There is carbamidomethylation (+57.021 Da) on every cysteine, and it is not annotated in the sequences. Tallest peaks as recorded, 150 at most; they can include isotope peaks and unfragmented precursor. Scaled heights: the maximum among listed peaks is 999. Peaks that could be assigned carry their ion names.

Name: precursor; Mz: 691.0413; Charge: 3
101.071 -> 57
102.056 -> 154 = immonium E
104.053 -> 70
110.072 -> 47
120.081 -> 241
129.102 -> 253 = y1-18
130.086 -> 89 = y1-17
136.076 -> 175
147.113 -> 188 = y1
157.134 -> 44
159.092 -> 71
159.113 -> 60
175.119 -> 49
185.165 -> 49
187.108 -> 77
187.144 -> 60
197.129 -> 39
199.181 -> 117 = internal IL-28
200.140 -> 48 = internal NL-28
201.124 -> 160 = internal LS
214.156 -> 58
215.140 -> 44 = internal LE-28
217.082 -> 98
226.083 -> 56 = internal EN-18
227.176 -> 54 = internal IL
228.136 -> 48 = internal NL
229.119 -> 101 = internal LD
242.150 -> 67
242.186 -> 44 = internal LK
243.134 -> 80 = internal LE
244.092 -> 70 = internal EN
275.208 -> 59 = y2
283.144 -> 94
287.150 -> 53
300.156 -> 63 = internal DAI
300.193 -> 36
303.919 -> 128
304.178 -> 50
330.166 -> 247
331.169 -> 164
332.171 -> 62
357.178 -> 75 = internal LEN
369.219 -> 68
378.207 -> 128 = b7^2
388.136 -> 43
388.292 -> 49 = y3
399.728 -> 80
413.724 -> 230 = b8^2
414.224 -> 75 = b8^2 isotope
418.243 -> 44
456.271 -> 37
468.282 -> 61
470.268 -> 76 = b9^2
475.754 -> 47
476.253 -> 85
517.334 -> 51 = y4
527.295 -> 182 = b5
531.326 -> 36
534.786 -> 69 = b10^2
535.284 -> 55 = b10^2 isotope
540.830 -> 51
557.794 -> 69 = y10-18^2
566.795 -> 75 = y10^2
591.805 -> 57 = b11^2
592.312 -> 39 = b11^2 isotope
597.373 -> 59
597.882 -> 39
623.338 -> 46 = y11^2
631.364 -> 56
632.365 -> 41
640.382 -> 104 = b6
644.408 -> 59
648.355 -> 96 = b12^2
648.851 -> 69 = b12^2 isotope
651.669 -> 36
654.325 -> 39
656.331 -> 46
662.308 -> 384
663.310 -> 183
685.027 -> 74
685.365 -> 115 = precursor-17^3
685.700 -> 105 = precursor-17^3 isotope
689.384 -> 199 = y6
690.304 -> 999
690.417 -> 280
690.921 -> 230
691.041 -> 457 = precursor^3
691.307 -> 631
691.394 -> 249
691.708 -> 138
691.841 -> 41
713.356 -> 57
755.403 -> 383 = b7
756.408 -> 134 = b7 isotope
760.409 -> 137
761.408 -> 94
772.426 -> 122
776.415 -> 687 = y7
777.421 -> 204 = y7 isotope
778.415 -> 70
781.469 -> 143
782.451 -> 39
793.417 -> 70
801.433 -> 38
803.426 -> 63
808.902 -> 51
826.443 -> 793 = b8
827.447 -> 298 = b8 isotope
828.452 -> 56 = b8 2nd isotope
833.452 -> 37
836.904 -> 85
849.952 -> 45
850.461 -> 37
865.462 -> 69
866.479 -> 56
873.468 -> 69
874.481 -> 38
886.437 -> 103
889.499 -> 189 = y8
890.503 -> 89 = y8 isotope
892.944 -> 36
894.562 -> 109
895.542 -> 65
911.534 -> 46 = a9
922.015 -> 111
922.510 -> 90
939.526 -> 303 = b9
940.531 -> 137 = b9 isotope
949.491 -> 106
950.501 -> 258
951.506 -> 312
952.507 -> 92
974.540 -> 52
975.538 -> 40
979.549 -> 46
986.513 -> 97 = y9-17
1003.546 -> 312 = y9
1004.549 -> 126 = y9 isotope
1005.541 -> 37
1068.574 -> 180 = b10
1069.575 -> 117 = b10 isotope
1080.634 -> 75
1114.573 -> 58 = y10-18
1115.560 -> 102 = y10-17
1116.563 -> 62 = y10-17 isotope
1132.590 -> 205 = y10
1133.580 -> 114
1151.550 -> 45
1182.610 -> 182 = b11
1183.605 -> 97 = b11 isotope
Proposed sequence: ARDAILDALENLSGDELKK - high
Formula: C88H151N25O32
Bond coverage: 13 of 18
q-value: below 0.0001
Protein match: Apoptosis-associated speck-like protein containing a CARD (Pycard, Q9EPB4)
Position in protein: 4-22
Species: Mus musculus
Residues whose order the peaks leave open: A1-I5, G14-D15

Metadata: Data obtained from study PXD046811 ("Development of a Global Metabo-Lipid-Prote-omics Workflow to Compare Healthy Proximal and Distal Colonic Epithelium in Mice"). Species sampled: Mus musculus. Cleavage enzyme: trypsin. Recorded with HCD fragmentation (instrument: Q Exactive HF-X).